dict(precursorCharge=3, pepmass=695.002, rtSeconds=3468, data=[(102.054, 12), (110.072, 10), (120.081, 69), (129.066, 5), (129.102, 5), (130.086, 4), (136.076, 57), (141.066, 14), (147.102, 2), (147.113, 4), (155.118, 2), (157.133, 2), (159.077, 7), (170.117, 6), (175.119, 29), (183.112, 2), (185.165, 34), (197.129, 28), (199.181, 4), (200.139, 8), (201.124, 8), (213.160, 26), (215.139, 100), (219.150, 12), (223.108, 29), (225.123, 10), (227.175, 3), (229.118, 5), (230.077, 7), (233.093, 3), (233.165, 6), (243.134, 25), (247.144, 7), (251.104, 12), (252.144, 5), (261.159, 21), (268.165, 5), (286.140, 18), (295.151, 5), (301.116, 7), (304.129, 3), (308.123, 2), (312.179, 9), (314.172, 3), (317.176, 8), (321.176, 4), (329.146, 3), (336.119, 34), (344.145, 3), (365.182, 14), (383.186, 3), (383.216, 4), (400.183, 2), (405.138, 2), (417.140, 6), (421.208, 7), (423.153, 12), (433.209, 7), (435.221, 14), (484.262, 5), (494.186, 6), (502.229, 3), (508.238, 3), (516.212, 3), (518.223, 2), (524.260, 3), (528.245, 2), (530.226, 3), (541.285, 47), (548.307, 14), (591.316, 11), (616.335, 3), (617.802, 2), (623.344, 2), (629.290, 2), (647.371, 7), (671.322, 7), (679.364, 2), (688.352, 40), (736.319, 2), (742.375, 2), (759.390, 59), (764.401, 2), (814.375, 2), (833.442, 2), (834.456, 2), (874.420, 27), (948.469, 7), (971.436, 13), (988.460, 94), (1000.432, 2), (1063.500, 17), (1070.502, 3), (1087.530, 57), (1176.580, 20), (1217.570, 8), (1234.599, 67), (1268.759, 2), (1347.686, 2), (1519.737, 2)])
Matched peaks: 175.119 (y1), 312.179 (y2), 383.216 (y3), 484.262 (y4), 541.285 (y5), 688.352 (y6), 759.390 (y7), 874.420 (y8), 988.460 (y9), 1087.530 (y10), 1234.599 (y11), 617.802 (y11 2+), 1347.686 (y12), 1519.737 (y14), 243.134 (b2), 314.172 (b3), 736.319 (b7), 295.151 (y2-NH3), 524.260 (y5-NH3), 671.322 (y6-NH3), 971.436 (y9-NH3), 1070.502 (y10-NH3), 1217.570 (y11-NH3), 225.123 (b2-H2O), 102.054 (a1), 215.139 (a2), 141.066 (internal-AS-H2O), 159.077 (internal-AS), 201.124 (internal-DI-CO), 219.150 (internal-FV-CO), 223.108 (internal-SY-CO), 229.118 (internal-DI), 230.077 (internal-ND), 233.093 (internal-SY-H2O), 233.165 (internal-IF-CO), 247.144 (internal-FV), 251.104 (internal-SY), 261.159 (internal-IF), 286.140 (internal-GDI), 301.116 (internal-NDA), 308.123 (internal-SYG), 329.146 (internal-VND), 336.119 (internal-YGD), 400.183 (internal-VNDA), 423.153 (internal-SYGD), 433.209 (internal-GDIF), 435.221 (internal-LASY), 110.072 (immonium H), 120.081 (immonium F), 136.076 (immonium Y)
Assignment: ELASYGDIFVNDAFGTAHR (confident)
Modifications: none
Formula: C93H135N25O30
Theoretical neutral mass: 2081.9807 Da
Explained intensity: 76%
Backbone bonds with an ion: 15 of 18
Order taken from the database: E1-L2, S4-Y5, G6-D7

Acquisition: Recorded for this sample: organism: Treponema pedis; material: cell pellet. Proteolysis was carried out with trypsin. Instrument of acquisition: Q Exactive.